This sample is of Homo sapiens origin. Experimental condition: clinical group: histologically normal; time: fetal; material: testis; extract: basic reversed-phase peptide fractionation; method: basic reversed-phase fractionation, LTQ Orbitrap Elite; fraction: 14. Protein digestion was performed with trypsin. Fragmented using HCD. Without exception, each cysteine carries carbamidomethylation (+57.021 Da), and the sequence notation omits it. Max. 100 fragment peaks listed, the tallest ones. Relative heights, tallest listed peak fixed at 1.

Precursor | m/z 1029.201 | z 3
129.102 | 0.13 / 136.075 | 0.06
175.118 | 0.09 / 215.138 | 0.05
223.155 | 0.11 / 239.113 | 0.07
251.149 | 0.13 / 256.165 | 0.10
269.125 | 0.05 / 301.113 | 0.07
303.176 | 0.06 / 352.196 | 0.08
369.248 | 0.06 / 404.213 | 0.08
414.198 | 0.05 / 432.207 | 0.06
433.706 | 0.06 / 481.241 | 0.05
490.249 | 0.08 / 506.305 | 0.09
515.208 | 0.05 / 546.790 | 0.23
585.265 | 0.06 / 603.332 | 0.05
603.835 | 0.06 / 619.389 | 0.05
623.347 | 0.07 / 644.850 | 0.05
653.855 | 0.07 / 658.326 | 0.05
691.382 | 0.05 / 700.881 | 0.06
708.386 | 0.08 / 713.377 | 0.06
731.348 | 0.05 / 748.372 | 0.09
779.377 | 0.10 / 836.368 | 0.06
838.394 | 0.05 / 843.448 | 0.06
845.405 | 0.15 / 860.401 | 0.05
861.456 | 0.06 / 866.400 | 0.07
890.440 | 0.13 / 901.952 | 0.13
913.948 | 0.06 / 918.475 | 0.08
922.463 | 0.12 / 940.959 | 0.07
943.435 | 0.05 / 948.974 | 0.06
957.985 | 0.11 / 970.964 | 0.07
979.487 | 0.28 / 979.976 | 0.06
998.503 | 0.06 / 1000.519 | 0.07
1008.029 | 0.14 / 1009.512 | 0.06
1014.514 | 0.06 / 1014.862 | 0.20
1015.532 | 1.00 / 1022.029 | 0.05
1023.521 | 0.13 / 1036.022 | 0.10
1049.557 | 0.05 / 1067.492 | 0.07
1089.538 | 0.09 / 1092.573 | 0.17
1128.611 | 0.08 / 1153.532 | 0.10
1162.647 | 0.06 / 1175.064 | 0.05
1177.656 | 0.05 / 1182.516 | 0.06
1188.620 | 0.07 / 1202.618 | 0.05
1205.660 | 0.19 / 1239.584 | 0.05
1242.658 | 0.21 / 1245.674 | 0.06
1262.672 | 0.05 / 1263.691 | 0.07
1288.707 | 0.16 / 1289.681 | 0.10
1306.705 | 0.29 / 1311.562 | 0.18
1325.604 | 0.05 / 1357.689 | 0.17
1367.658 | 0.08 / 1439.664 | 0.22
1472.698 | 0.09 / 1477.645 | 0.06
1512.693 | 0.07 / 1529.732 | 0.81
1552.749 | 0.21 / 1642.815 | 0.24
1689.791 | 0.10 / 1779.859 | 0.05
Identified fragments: 175.118: y1, 215.138: int. LT, 223.155: int. HI-28, 239.113: int. TH, 251.149: int. HI, 303.176: y2, 352.196: int. LTH, 433.706: b7^2+, 481.241: b8-18^2+, 490.249: b8^2+, 546.790: b9^2+, 603.332: b10^2+, 603.835: b10^2+ 13C, 644.850: b11-18^2+, 653.855: b11^2+, 713.377: b12-18^2+, 731.348: y6-17, 748.372: y6, 779.377: b6, 843.448: y7-18, 861.456: y7, 866.400: b7, 890.440: y16^2+, 913.948: b16-17^2+, 918.475: y8, 922.463: b16^2+, 940.959: y17^2+, 970.964: b17-17^2+, 979.487: b8, 998.503: y9-17, 1015.532: y9, 1023.521: parent-17^3+, 1036.022: b18^2+, 1092.573: b9, 1128.611: y10, 1177.656: a10, 1188.620: b10-17, 1202.618: y22-18^2+, 1205.660: b10, 1242.658: y11, 1288.707: b11-18, 1289.681: b11-17, 1306.705: b11, 1357.689: y12, 1472.698: y13, 1512.693: y14-17, 1529.732: y14, 1642.815: y15, 1779.859: y16
Rank 1: [+43.0058]-HLDRVDSILLTHIGDDNLPGINSMLQR
Match confidence: firm, 99%
Lower-ranked matches: nothing close
Mods: carbamylation on the N-terminus; Calculated mass: 3084.5775 Da; Protein match: Microtubule-associated protein 1B (MAP1B, P46821); Protein positions: 300-326; Protein's organism: Homo sapiens; Observed mass: 3084.581 Da; Residues the ladder does not order: H1-D6, N22-L25